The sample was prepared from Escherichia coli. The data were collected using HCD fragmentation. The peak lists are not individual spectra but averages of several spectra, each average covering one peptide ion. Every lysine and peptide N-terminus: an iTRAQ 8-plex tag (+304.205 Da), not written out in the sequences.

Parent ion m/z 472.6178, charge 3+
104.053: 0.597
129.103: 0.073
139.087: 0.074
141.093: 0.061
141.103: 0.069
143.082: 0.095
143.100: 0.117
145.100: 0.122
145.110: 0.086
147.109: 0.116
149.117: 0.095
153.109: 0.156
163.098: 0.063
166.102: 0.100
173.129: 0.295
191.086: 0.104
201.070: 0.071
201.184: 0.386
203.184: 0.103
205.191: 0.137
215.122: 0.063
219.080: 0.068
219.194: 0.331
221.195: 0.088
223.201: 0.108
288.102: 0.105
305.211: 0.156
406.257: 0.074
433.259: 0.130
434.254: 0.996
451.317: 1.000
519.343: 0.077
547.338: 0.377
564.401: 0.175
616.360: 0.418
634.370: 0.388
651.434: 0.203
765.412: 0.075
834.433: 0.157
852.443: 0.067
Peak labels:
imm(M): 104.053
internal-SM-28: 191.086
internal-SM-18: 201.070
internal-SM: 219.080
whole tag: 305.211
a1: 406.257
b1: 434.254
y1: 451.317
a2: 519.343
b2: 547.338
y2: 564.401
b3-18: 616.360
b3: 634.370
y3: 651.434
b4: 765.412
b5-18: 834.433
b5: 852.443
ID: EISMSIK
How sure: 99%
Modifications: only the fixed ones
Elemental formula: C48[13C]14H110N14[15N]2O18S
Explained intensity: 63%
Protein: Small ribosomal subunit protein uS13 (rpsM, P0A7S9)
Organism: Escherichia coli
Order taken from the database: none